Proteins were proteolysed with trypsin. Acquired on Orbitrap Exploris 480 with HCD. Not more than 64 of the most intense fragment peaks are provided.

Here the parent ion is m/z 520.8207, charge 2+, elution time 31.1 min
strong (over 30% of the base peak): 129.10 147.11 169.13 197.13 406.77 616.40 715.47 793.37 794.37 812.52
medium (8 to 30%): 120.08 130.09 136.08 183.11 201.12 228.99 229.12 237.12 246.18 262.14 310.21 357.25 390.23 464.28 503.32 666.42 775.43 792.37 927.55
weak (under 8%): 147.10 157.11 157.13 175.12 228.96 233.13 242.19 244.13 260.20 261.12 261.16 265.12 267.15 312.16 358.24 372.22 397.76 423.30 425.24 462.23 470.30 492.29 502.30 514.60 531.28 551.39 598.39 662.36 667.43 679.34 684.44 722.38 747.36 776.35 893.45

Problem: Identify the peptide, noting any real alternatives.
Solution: LDPVLLKDK, probability 99%

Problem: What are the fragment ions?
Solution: y1-18 = 129.10; y1-17 = 130.09; y1 = 147.11; int PV-28 = 169.13; int PV = 197.13; a2 = 201.12; b2 = 229.12; int LK = 242.19; y2-18 = 244.13; y2 = 262.14; int PVL = 310.21; int DPV = 312.16; y6(2+) = 358.24; y3-18 = 372.22; y3 = 390.23; y7-18(2+) = 397.76; y7(2+) = 406.77; int PVLL = 423.30; b4 = 425.24; y8(2+) = 464.28; int LLKD = 470.30; y4 = 503.32; int PVLLK = 551.39; y5-18 = 598.39; y5 = 616.40; int PVLLKD = 666.42; y6 = 715.47; y7 = 812.52; y8 = 927.55

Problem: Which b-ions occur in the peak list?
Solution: b2 and b4.

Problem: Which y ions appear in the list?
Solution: y1, y2, y3, y4, y5, y6, y7 and y8.

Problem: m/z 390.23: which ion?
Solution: mz=390.23; ion=y3; description=the last 3 residues (KDK), charge 1+

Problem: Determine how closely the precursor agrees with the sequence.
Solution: The error is -0.9 ppm, given a calculated m/z of 520.8211.